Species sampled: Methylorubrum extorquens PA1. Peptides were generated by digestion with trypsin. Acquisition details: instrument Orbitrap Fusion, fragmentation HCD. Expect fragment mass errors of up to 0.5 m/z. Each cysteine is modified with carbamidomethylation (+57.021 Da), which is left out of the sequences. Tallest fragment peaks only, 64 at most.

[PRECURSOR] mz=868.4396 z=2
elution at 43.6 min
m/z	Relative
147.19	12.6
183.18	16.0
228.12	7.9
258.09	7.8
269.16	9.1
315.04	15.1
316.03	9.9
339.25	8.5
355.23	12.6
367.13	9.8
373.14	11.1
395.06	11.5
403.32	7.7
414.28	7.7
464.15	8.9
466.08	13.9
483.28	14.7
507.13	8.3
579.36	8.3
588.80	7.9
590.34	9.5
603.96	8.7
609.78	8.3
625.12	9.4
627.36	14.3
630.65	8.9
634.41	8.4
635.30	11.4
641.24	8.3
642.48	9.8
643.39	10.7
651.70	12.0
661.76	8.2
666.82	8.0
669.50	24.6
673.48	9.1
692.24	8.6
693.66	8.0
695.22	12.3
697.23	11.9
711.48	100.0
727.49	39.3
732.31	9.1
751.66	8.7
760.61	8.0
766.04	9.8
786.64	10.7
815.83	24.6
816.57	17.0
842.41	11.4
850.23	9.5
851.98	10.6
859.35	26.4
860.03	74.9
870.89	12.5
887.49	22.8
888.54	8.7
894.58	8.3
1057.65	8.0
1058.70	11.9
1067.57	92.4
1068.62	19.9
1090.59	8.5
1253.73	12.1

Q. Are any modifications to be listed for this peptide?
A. No, none.

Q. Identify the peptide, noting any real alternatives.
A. QADPAWPKDPEVVQR
Confidence: 98%
Runners-up: nothing close

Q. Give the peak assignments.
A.
b2-NH3 183.18
b3 315.04
b5 483.28
y10++ 627.36
y12++ 711.48
y6 727.49
y7 842.41
parent-H2O++ 859.35
b8 894.58
y9 1067.57
y9 isotope 1068.62
y10 1253.73

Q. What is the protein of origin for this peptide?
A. DUF3035 domain-containing protein (KEC54_13090, A0AAX3WLR7), residues 91 to 105 (shared; other genes: 2).

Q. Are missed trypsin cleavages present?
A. The count is 1, after K8.

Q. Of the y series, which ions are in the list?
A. y6, y7, y9, y10 and y12.